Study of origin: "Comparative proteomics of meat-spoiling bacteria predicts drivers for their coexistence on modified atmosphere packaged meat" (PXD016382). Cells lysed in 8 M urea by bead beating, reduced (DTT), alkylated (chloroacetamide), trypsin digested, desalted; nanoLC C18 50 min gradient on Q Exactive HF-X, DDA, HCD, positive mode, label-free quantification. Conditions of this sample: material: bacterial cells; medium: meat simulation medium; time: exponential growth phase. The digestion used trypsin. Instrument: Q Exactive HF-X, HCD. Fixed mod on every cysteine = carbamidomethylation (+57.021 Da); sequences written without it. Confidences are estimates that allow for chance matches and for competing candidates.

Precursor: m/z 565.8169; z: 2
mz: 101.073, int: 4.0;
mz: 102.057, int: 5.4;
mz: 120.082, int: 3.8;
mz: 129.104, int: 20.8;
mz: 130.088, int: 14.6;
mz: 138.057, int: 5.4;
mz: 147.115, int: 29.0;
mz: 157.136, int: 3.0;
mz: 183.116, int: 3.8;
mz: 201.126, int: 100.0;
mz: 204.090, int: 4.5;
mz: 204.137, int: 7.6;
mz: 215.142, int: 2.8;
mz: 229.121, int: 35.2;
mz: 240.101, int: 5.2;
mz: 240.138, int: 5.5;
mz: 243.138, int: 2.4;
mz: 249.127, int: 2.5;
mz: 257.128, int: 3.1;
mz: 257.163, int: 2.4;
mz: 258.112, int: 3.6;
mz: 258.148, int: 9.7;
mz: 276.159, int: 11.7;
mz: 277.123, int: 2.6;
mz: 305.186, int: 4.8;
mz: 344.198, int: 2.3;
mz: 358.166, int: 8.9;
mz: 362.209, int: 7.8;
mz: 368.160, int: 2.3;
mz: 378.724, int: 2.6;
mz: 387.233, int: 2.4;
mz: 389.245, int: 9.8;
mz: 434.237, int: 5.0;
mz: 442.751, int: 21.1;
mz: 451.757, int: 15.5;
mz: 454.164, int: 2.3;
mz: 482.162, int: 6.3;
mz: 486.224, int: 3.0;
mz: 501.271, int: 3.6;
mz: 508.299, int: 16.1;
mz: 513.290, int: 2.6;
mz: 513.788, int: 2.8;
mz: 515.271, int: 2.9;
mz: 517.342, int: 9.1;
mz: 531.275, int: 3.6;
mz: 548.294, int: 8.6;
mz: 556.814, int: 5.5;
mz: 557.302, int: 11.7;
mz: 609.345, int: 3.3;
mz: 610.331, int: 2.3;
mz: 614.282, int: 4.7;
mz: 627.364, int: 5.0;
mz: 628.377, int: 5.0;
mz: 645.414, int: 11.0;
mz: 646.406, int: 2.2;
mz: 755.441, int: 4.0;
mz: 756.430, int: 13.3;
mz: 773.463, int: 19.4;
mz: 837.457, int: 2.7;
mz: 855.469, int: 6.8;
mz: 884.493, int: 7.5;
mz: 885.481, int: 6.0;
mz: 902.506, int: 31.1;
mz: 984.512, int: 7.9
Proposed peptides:
1) DLEQQKLEK, probability 99%
Molecular formula: C48H83N13O18
Calculated mass: 1129.5979 Da
Matched intensity: 79%
Cleavages seen: 8 of 8
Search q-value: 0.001
Precursor neutral mass: 1129.619 Da
Peptide ends: one end was not made by the enzyme
Stretches of unproven order: none
Ion assignments:
147.115 → y1 +K
276.159 → y2 +E
389.245 → y3 +L
517.342 → y4 +K
773.463 → y6 +QQ
387.233 → y6^2
902.506 → y7 +E
451.757 → y7^2
508.299 → y8^2 +L
229.121 → b2 +DL
358.166 → b3 +E
486.224 → b4 +Q
614.282 → b5 +Q
855.469 → b7 +KL
984.512 → b8 +E
129.104 → y1-H2O
130.088 → y1-NH3
258.148 → y2-H2O
628.377 → y5-NH3
756.430 → y6-NH3
378.724 → y6-NH3^2
884.493 → y7-H2O
885.481 → y7-NH3
442.751 → y7-H2O^2
837.457 → b7-H2O
201.126 → a2
556.814 → p-H2O^2
557.302 → p-NH3^2
215.142 → LE-CO internal
240.101 → EQ-H2O internal
243.138 → LE internal
257.128 → QQ internal
257.163 → QK internal
258.112 → EQ internal
101.073 → imm Q
102.057 → imm E